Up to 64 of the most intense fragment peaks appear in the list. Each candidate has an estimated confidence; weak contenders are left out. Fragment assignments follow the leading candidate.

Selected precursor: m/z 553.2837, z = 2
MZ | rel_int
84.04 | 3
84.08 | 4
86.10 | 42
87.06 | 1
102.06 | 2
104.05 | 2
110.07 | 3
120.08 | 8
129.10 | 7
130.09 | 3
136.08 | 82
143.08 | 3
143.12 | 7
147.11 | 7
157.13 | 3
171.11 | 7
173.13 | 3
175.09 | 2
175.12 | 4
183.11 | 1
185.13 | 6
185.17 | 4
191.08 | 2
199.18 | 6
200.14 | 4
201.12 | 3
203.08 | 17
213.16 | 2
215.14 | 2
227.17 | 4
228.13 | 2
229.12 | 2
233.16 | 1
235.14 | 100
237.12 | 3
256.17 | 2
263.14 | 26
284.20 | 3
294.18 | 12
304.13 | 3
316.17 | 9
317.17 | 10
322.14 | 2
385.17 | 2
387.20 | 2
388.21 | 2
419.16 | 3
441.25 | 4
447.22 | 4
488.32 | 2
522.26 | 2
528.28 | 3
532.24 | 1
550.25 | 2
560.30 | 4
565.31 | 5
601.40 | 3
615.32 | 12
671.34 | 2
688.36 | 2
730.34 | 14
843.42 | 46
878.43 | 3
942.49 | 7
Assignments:
235.14: a2
136.08: Y immonium
843.42: y7
86.10: L/I immonium
263.14: b2
730.34: y6
615.32: y5
294.18: y2
120.08: F immonium
129.10: y1-H2O
147.11: y1
942.49: y8
185.17: int VL-CO
441.25: y3
84.08: K-NH3 immonium
201.12: int LD-CO
528.28: y4
304.13: int SSF-H2O
130.09: y1-NH3
213.16: int VL
229.12: int LD
322.14: int SSF
Best hit: YVLDSSFFK, very high
Mods: none
Monoisotopic mass: 1104.5492 Da
Intensity explained: 73%
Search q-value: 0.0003
From protein: Laminin subunit gamma-1 (PSYICH_LOCUS1094, A0A9P0G280)
Protein positions: 506-514
Organism: Psylliodes chrysocephalus
Observed mass: 1104.553 Da
Residues the ladder does not order: none

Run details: Species: Psylliodes chrysocephalus. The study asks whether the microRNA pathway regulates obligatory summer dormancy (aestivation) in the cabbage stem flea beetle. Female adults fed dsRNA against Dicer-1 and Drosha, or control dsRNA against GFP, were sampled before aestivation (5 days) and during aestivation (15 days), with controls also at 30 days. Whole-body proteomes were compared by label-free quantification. Sample details: material: whole body, adult females (pool of 4). The digest was prepared with trypsin. Acquisition: HCD on Q Exactive.